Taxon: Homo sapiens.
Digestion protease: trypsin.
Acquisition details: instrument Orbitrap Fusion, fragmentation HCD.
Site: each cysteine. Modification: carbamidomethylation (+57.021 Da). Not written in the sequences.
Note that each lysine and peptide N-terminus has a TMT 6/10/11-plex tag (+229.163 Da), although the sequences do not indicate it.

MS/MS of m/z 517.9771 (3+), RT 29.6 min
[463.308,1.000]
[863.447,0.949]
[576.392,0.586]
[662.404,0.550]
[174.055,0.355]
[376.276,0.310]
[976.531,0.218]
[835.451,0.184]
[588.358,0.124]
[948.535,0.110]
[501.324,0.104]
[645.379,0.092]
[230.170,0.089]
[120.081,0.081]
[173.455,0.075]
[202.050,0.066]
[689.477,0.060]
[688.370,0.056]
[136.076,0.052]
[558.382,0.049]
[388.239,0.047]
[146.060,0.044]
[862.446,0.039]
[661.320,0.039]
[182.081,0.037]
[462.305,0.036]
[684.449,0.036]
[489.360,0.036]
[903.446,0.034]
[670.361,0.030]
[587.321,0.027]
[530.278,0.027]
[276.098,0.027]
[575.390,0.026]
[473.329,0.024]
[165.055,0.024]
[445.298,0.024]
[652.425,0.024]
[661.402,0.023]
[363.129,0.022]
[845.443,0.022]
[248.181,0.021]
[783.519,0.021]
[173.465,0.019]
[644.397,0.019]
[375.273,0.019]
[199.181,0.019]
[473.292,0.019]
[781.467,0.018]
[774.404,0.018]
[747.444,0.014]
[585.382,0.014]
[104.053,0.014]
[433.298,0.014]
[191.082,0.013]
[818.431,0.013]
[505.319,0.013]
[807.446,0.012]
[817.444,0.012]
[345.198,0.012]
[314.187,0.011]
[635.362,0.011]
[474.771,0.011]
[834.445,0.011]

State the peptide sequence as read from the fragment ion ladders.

With m/z 517.9771 and charge 3+, the precursor has a neutral mass of 1550.909 Da.

y ladder from the C-terminus, baseline water + proton = 19.018:
y1 376.276: +357.258 = K(+229.16)
y2 463.308: +87.032 = S
y3 576.392: +113.084 = L/I
y4 689.477: +113.085 = L/I
Interval from the last y ion to the full peptide (MH+): 862.44 = an open gap

The b series is read from the N-terminus and starts from a proton (1.007):
b2 388.239: +387.232 = a gap that fits A + S, or G + T, after taking off the terminal +229.16 (order open)
b3 501.324: +113.085 = L/I
b4 588.358: +87.034 = S
b5 645.379: +57.021 = G
b? 863.447: +218.068 = a gap that fits A + M(+15.99), or M + S (order open)
b? 976.531: +113.084 = L/I
The whole peptide (MH+ - H2O) lies 557.38 above the last b ion, matching an open gap

Reading, N- to C-terminus: <387.232>LSG<218.068>LLSK (unresolved stretches are given as masses). I and L are not distinguished.

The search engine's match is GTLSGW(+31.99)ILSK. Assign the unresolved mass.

(+229.16)-GT weighs 387.232, for the gap of 387.232.
W(+31.99) weighs 218.069, for the gap of 218.068.
Calculated mass 1550.907 Da; observed 1550.909 Da.

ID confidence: highly likely, 90%
Fragment matches: 376.276 [y1+] | 463.308 [y2+] | 576.392 [y3+] | 689.477 [y4+] | 388.239 [b2+] | 501.324 [b3+] | 588.358 [b4+] | 645.379 [b5+] | 863.447 [b6+] | 976.531 [b7+] | 445.298 [y2-H2O+] | 558.382 [y3-H2O+] | 845.443 [b6-H2O+] | 473.329 [a3+] | 835.451 [a6+] | 948.535 [a7+] | 276.098 [internal GW(+31.99)] | 363.129 [internal SGW(+31.99)] | 230.170 [tag ion]